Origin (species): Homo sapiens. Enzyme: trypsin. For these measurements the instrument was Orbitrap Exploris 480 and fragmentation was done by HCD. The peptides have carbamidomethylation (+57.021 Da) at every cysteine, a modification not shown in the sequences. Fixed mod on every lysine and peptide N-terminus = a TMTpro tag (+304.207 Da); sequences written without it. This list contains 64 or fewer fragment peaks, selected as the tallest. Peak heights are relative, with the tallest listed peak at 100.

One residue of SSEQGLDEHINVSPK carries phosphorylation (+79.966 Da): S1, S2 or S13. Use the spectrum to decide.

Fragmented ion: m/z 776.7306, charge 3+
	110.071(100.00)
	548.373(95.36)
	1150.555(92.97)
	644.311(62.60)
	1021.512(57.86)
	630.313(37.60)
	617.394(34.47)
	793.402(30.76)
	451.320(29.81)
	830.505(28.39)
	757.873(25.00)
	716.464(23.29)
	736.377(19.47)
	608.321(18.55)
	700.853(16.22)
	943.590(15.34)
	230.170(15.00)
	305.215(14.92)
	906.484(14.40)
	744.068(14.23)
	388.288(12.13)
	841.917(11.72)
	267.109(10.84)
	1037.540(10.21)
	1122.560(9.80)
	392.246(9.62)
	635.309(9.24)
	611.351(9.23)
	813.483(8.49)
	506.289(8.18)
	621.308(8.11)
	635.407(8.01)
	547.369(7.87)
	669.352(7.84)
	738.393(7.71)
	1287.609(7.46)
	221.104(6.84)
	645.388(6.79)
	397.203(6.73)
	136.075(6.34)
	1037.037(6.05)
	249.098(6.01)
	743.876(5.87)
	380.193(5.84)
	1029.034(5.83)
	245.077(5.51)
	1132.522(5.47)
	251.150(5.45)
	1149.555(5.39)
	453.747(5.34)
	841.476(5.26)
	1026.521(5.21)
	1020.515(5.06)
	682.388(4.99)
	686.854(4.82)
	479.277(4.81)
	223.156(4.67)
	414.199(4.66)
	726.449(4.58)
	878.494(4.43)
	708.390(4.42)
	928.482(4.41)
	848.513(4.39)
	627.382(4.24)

The location is S13: SSEQGLDEHINVS(+79.97)PK. The observation of b9^2 at 644.311, b7 at 1021.512 and b8 at 1150.555 is consistent with S13 and inconsistent with S2. With the modification on S13 there is a fit to b9^2 at 644.311, b7 at 1021.512 and b8 at 1150.555; with it on S1 there is not.

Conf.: high, 99%
Peak annotations: 110.071 (immonium H), 223.156 (int. HI-CO), 245.077 (int. DE), 249.098 (int. EH-H2O), 251.150 (int. HI), 267.109 (int. EH), 305.215 (whole tag), 380.193 (int. EHI), 392.246 (b1), 414.199 (int. QGLD), 451.320 (y1), 479.277 (b2), 548.373 (y2), 608.321 (b3), 617.394 (y3-H3PO4), 635.309 (b9-H2O^2), 644.311 (b9^2), 700.853 (b10^2), 716.464 (y4-H3PO4), 736.377 (b4), 744.068 (parent-H3PO4^3), 757.873 (b11^2), 793.402 (b5), 830.505 (y5-H3PO4), 841.917 (b13-H3PO4^2), 878.494 (a6), 906.484 (b6), 928.482 (y5), 943.590 (y6-H3PO4), 1021.512 (b7), 1122.560 (a8), 1150.555 (b8), 1287.609 (b9)